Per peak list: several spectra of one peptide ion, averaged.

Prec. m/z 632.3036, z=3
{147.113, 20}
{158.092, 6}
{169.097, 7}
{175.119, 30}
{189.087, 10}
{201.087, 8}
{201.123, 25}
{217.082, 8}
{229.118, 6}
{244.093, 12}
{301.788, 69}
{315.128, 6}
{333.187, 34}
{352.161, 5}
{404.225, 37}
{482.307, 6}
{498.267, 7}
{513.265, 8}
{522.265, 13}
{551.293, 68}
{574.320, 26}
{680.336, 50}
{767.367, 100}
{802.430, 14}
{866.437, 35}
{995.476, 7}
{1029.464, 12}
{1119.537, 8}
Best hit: GSGPAGLSAMAEVSEFAGTR
Confidence: 0.90
Other contenders: none
Modified residues: none
Formula: C79H127N23O29S
Matched intensity: 72%
Species: Escherichia coli
Stretches of unproven order: G1-A11, G18-T19
Peak labels: y1-NH3 at 158.09, PA internal at 169.10, y1 at 175.12, SE-CO internal at 189.09, AE internal at 201.09, LS internal at 201.12, SE internal at 217.08, EV internal at 229.12, y3 at 333.19, b5-H2O at 352.16, y4 at 404.23, b7-H2O at 522.27, y5 at 551.29, y6 at 680.34, y7 at 767.37, y8 at 866.44, y9 at 995.48, b12 at 1029.46

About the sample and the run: Origin (species): Escherichia coli. The fragments were produced by HCD.